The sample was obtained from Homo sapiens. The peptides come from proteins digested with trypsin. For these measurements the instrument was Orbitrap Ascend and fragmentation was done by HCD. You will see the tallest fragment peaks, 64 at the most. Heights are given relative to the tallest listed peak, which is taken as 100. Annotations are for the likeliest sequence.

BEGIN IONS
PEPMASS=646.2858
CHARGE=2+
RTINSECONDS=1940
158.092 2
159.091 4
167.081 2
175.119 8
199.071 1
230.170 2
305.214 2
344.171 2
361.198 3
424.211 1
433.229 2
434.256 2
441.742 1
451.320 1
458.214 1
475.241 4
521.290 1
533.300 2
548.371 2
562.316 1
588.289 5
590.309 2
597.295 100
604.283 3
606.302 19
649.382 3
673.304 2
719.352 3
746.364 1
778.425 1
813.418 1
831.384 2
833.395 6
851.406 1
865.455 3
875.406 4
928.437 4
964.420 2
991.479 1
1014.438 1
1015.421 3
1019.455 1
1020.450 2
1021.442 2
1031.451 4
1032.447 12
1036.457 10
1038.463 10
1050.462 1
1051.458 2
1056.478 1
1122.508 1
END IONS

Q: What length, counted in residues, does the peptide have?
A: Length: 7 residues.

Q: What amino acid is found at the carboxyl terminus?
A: Arginine, i.e. R.

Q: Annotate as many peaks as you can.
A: y1 +R = 175.119, y2 +W = 361.198, y3 +N = 475.241, y4 +E = 604.283, b2 +[+304.2071]-SE = 521.290, y1-17 = 158.092, y2-17 = 344.171, y3-17 = 458.214, y5-98 = 673.304, b3-98 = 590.309, b4-98 = 719.352, b5-98 = 833.395, prec-98^2+ = 597.295, imm(W) = 159.091, whole tag = 305.214

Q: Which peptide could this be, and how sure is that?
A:
#1 [+304.2071]-SES[+79.9663]ENWR [very strong, 98%]

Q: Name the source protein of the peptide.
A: GRB10-interacting GYF protein 2 (GIGYF2, Q6Y7W6), residues 199 to 205.

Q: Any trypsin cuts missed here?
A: No site was missed.

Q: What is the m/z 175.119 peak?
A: The ion y1 gives the peak at m/z 175.119; it corresponds to the last residue (R), charge 1+.